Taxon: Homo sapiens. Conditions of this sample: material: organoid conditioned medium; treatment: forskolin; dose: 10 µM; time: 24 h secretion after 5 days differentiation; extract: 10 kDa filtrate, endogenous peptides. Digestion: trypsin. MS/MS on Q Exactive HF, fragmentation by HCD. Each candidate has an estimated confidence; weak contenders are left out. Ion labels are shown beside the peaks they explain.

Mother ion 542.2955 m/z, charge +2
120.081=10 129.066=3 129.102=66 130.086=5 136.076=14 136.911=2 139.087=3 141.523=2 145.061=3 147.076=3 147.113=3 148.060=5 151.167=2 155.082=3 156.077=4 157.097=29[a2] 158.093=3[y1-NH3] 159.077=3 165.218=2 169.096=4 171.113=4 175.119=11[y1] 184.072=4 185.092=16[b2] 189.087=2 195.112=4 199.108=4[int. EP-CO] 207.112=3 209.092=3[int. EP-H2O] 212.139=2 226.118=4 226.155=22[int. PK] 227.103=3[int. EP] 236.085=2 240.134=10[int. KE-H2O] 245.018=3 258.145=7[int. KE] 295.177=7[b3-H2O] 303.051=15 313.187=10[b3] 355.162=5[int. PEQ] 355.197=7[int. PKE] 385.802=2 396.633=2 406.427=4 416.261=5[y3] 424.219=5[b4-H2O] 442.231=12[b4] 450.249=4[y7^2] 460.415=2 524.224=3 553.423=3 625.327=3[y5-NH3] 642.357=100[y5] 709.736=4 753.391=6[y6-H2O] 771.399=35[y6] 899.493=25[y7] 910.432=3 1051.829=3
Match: SPKEPEQLR
Chance of being right: 0.99
Other possibilities: none in contention
Modifications: none | Elemental formula: C46H78N14O16 | Calculated mass: 1082.5720 Da | Precursor mass error: +4.1 ppm | Share of listed intensity explained: 62% | Backbone bonds with an ion: 5 of 8 | Residues whose order the peaks leave open: S1-P2, P5-E6, Q7-L8